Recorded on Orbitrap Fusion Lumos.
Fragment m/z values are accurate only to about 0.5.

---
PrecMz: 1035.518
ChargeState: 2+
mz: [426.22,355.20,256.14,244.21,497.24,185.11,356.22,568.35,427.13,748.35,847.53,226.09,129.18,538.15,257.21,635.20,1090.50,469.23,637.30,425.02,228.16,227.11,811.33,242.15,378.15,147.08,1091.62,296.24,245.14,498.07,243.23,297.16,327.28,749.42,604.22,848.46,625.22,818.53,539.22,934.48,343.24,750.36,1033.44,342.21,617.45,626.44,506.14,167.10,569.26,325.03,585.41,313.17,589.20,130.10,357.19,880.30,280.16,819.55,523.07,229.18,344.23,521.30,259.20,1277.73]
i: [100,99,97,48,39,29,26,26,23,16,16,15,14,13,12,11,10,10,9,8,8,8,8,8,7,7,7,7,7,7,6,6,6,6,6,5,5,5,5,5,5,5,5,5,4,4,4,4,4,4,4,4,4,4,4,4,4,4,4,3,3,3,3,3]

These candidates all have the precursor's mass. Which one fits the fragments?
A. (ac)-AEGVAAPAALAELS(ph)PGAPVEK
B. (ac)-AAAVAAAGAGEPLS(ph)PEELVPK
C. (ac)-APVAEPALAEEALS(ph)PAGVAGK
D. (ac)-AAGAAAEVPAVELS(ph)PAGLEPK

(B)

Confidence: 0.99
Peak identities:
y1 +K	147.08
y2 +P	244.21
y3 +V	343.24
y5 +EL	585.41
y7 +PE	811.33
b2 +(ac)-AA	185.11
b3 +A	256.14
b4 +V	355.20
b5 +A	426.22
b6 +A	497.24
b7 +A	568.35
b8 +G	625.22
y1-18	129.18
y2-18	226.09
y10-98	1090.50
b2-18	167.10
a3	228.16
a4	327.28
a6	469.23
b4+i	356.22
b5+i	427.13
b6+i	498.07
b7+i	569.26